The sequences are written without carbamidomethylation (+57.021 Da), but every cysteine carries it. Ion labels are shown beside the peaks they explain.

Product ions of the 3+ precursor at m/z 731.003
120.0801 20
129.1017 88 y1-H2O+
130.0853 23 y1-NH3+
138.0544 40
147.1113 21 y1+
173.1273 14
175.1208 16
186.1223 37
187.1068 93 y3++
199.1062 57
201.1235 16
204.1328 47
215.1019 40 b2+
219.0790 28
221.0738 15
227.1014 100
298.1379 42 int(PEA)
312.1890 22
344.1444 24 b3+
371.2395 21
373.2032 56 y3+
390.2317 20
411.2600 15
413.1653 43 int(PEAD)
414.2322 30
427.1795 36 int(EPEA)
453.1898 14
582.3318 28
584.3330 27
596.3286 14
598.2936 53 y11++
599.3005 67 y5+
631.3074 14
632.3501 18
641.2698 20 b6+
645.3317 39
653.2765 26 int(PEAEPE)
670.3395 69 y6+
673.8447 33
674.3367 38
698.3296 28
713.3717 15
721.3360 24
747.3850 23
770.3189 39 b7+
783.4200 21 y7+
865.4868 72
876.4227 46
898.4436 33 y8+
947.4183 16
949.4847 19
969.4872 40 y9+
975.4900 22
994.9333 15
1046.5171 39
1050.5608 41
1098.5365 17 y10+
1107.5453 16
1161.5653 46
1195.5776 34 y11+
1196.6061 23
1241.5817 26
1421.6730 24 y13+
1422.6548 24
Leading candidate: DVEPEAEPEPEADIAPEPEK 99%
Modified residues: none
Molecular formula: C94H143N21O39
Calculated mass: 2189.9852 Da
Source protein: SAP domain-containing protein (acin-1, P91156)
Protein positions: 117-136
Order taken from the database: D1-V2, P4-A6, P8-E9, P16-E17, P18-E19

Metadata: Sample source (organism): Caenorhabditis elegans. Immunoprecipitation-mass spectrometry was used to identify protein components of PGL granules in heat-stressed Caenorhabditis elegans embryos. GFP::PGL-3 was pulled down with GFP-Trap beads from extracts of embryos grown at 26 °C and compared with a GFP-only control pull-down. Sample conditions: material: embryos; treatment: heat stress (26 °C); extract: GFP-Trap immunoprecipitation. For digestion, trypsin was used. Note that the data were acquired on Orbitrap Exploris 480 with HCD fragmentation.